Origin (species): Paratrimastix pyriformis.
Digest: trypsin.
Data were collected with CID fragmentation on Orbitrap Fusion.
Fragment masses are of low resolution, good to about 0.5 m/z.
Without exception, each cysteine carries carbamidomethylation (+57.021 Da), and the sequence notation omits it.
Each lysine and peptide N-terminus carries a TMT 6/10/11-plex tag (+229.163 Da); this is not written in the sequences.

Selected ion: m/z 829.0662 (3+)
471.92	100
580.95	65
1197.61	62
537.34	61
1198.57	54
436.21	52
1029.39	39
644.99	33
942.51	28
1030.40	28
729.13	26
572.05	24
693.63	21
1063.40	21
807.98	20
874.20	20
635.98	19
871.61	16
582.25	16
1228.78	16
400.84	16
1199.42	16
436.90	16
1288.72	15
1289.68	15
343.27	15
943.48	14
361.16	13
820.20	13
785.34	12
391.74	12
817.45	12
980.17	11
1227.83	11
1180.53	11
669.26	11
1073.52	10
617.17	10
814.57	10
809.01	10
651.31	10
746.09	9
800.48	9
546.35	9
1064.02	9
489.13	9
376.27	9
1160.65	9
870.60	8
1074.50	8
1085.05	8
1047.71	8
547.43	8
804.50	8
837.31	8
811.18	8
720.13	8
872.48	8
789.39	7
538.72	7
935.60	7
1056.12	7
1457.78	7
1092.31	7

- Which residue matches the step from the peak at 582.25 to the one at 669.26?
  Delta = 87.01; match: serine (S) (residue mass 87.03).

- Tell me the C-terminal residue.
  That is asparagine (N).

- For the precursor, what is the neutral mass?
  Neutral mass: 2484.177 Da; formula: (m/z − 1.00728) × 3.

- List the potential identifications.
  IPAASMAAMSQPAPWEQQGGGGN, 99%

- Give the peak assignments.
  361.16 (y5), 489.13 (y6), 617.17 (y7), 746.09 (y8), 1029.39 (y10), 1197.61 (y12), 343.27 (b1), 582.25 (b4), 669.26 (b5), 800.48 (b6), 871.61 (b7), 436.21 (b7^2), 942.51 (b8), 471.92 (b8^2), 1073.52 (b9), 537.34 (b9^2), 1160.65 (b10), 1288.72 (b11), 644.99 (b11^2), 693.63 (b12^2), 729.13 (b13^2), 870.60 (b15^2), 1063.40 (b18^2), 1180.53 (y12-17), 635.98 (b11-18^2), 720.13 (b13-18^2), 872.48 (b7 isotope), 943.48 (b8 isotope), 1030.40 (y10 isotope), 1074.50 (b9 isotope), 1198.57 (y12 isotope), 1289.68 (b11 isotope)

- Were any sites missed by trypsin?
  None present.

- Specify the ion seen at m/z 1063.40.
  m/z 1063.40, ion b18^2, the first 18 residues (IPAASMAAMSQPAPWEQQ), charge 2+.

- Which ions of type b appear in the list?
  b1, b4, b5, b6, b7, b8, b9, b10, b11, b12, b13, b15 and b18.

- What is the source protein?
  AP-3 complex subunit beta (PAPYR_3863, A0ABQ8URH9), residues 682 to 704.